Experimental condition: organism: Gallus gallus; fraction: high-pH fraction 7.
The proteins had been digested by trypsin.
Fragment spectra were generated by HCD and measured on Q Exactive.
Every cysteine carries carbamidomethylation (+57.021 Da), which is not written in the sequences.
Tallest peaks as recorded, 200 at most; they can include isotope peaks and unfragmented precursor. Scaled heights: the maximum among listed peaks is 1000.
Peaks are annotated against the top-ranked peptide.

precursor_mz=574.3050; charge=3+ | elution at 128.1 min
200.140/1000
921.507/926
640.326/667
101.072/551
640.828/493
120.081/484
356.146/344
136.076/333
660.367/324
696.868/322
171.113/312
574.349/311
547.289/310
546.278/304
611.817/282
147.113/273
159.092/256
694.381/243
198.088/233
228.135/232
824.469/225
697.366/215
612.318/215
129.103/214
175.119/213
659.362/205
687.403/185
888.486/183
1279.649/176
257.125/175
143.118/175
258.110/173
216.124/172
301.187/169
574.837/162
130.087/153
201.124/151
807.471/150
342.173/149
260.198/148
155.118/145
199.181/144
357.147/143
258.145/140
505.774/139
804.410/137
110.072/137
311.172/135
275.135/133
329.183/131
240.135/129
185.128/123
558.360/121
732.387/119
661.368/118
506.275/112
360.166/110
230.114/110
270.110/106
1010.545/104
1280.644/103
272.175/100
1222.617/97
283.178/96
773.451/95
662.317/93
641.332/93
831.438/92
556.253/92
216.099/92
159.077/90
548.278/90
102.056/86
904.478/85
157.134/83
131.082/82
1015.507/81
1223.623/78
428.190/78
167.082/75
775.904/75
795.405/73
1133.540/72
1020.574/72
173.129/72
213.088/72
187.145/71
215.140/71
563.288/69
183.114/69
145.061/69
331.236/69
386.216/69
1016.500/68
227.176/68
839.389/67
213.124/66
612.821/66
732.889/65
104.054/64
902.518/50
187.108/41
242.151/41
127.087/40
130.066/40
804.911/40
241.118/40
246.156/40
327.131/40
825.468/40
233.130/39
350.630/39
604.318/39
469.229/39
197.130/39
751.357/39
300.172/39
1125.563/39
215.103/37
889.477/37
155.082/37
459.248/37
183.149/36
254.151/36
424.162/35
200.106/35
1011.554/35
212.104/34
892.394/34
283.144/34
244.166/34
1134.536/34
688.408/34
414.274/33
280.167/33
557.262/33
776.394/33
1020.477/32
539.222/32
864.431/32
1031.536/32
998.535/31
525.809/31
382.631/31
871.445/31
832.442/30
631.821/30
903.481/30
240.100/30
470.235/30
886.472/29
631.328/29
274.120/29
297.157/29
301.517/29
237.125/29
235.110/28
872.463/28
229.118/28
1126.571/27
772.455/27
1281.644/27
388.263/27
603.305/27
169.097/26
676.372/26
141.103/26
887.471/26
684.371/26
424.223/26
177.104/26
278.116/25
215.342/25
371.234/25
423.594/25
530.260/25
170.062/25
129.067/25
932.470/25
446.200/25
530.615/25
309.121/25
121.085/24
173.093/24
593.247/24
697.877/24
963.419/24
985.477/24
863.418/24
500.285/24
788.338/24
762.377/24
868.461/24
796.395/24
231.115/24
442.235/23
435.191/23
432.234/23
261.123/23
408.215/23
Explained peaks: 147.113 y1 +K, 260.198 y2 +L, 558.360 y5 +GLQ, 687.403 y6 +E, 824.469 y7 +H, 1010.545 y8 +W, 505.774 y8++, 1125.563 y9 +D, 563.288 y9++, 1222.617 y10 +P, 611.817 y10++, 1279.649 y11 +G, 640.326 y11++, 696.868 y12++ +L, 732.387 y13++ +A, 775.904 y14++ +S, 804.410 y15++ +G, 171.113 b2 +LG, 258.145 b3 +S, 329.183 b4 +A, 129.103 y1-H2O, 130.087 y1-NH3, 371.234 y3-NH3, 603.305 y10-NH3++, 631.328 y11-H2O++, 795.405 y15-H2O++, 240.135 b3-H2O, 311.172 b4-H2O, 143.118 a2, 301.187 a4, 198.088 int(GSA-H2O), 216.099 int(GSA), 242.151 int(ALG), 270.110 int(GPD), 101.072 imm Q, 102.056 imm E, 110.072 imm H, 159.092 imm W, 506.275 y8++ iso1, 612.318 y10++ iso1, 612.821 y10++ iso2, 640.828 y11++ iso1, 641.332 y11++ iso2, 688.408 y6 iso1, 697.366 y12++ iso1, 732.889 y13++ iso1, 804.911 y15++ iso1, 825.468 y7 iso1, 1011.554 y8 iso1, 1126.571 y9 iso1, 1223.623 y10 iso1, 1280.644 y11 iso1, 1281.644 y11 iso2
Call: LGSALGPDWHEGLQLK (firm, 99%)
Modifications: none | Elemental formula: C78H121N21O23 | Precursor mass error: -0.7 ppm | Share of listed intensity explained: 39% | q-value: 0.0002 | Organism: Gallus gallus | Measured neutral mass: 1719.893 Da | Stretches of unproven order: G12-Q14